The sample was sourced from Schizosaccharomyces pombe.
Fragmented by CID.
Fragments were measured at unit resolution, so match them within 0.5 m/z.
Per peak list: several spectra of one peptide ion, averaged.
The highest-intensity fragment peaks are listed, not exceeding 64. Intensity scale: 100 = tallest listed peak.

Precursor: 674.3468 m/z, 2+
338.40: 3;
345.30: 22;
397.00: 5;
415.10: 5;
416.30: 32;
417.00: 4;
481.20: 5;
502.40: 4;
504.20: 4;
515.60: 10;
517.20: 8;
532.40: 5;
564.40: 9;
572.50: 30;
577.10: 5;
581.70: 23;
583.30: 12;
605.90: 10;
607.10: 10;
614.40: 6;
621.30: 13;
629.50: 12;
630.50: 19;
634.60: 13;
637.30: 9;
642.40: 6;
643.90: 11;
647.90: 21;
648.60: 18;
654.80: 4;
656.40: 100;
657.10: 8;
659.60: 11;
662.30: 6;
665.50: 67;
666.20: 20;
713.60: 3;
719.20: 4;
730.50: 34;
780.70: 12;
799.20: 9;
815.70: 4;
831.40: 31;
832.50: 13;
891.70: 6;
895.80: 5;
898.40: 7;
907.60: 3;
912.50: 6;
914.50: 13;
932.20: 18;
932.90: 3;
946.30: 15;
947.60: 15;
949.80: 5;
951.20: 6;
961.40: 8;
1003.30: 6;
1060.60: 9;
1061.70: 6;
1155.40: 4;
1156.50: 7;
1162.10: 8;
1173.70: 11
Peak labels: 345.30 [y3 +GIR], 416.30 [y4 +A], 515.60 [y5 +V], 629.50 [y6 +N], 730.50 [y7 +T], 831.40 [y8 +T], 946.30 [y9 +D], 581.70 [y11++ +TN], 517.20 [b5], 719.20 [b7 +TT], 1173.70 [b12], 572.50 [y11-H2O++], 914.50 [b9-H2O], 1156.50 [b12-NH3], 1060.60 [y10 or b11], 665.50 [prec-H2O++], 666.20 [prec-NH3++], 832.50 [y8 isotope]
Proposed peptides:
  VSTNDTTNVAGIR - 99%
Chemical formula: C54H94N18O22 | Calculated mass: 1346.6790 Da | Explained intensity: 44% | Protein's organism: Schizosaccharomyces pombe | Stretches of unproven order: V1-S2, T3-N4, G11-I12